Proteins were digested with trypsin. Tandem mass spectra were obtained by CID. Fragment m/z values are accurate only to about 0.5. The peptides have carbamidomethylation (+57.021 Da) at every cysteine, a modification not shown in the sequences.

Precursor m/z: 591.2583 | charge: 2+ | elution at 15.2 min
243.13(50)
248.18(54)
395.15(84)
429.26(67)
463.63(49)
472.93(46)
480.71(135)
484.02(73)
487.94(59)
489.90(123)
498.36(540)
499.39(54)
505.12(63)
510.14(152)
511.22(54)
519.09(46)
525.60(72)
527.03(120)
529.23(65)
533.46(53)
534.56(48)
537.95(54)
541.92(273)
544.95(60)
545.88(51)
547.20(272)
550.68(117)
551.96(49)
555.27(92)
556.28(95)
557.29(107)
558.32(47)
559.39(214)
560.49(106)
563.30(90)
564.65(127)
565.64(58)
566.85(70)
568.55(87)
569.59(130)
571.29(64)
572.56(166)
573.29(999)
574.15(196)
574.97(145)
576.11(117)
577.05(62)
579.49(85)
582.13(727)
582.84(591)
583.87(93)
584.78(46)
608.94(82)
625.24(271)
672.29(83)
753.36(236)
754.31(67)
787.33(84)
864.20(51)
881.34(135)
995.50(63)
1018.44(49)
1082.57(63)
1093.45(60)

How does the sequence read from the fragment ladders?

The precursor is at m/z 591.2583, its charge is 2+, and its neutral mass is 1180.502 Da.

For the y series, read from the C-terminus and start from water plus a proton (19.018):
y2 248.18: +229.16 = a gap that may be D + N, or K/Q + T (this step gives no order)
y3 395.15: +146.97 = perhaps F, or M(+15.99)
y4 510.14: +114.99 = D
y5 625.24: +115.10 = D
y6 753.36: +128.12 = K/Q
y7 881.34: +127.98 = K/Q
y8 995.50: +114.16 = N
y9 1082.57: +87.07 = S
Gap from the last y ion to MH+: 98.94 = V

The b ions, taken from the N-terminus, build up from a proton (1.007):
b? 429.26: +428.25 = residues not identified by this step
b? 557.29: +128.03 = K/Q
b? 672.29: +115.00 = D
b? 787.33: +115.04 = D
The last b ion falls 376.17 short of MH+ minus water, which corresponds to residues not identified by this step

Reading, N- to C-terminus: VSN(K/Q)(K/Q)DD[gap 146.97][gap 229.16] (unresolved stretches are given as masses).

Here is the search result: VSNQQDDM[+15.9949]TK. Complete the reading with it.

146.97 = M[+15.9949] (calculated 147.035)
229.16 = TK (calculated 229.143)
Total: 1180.503 Da calculated, 1180.502 Da from the precursor.

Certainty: 0.99
Annotation:
248.18,y2
395.15,y3
429.26,b4
498.36,y8++
510.14,y4
511.22,y4 isotope
529.23,a5
541.92,y9++
557.29,b5
558.32,b5 isotope
582.13,precursor-H2O++
625.24,y5
672.29,b6
753.36,y6
754.31,y6 isotope
787.33,b7
881.34,y7
995.50,y8
1018.44,b9-NH3
1082.57,y9